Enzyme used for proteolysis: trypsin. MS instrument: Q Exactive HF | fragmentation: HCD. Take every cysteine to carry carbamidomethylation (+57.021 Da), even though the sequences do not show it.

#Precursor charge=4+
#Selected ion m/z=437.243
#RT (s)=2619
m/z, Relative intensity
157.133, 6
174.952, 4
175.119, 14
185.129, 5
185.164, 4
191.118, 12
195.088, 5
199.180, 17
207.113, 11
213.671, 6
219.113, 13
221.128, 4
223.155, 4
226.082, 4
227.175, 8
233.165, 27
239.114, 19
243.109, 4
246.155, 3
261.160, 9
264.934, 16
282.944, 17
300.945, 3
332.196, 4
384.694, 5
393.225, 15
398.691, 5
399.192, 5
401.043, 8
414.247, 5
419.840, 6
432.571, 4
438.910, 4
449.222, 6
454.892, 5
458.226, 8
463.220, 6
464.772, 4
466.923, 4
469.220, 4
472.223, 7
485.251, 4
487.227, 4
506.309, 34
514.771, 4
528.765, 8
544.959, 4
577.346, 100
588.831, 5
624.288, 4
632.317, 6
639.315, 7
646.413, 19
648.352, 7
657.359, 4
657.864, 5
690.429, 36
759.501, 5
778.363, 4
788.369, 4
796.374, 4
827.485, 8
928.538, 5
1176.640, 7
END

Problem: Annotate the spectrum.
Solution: 175.119 -> y1; 246.155 -> y2; 393.225 -> y3; 506.309 -> y4; 577.346 -> y5; 690.429 -> y6; 827.485 -> y7; 414.247 -> y7^2+; 928.538 -> y8; 464.772 -> y8^2+; 588.831 -> y10^2+; 657.359 -> y11^2+; 544.959 -> y14^3+; 261.160 -> b2; 332.196 -> b3; 528.765 -> b9^2+; 648.352 -> y11-H2O^2+; 233.165 -> a2; 157.133 -> internal-IA-CO; 185.129 -> internal-IA; 191.118 -> internal-FA-CO; 219.113 -> internal-FA; 239.114 -> internal-TH; 487.227 -> internal-THTF; 657.864 -> y11^2+ isotope

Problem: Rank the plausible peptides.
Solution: LFATHTFTHIALFAR
P(correct): 99%

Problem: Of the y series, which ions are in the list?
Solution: y1, y2, y3, y4, y5, y6, y7, y8, y10, y11 and y14.

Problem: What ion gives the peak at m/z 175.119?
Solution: m/z: 175.119 | Ion: y1 | Description: the last residue (R), charge 1+

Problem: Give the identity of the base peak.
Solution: The m/z 577.346 peak is y5, meaning the last 5 residues (ALFAR), charge 1+.

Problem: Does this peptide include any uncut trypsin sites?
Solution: It has none.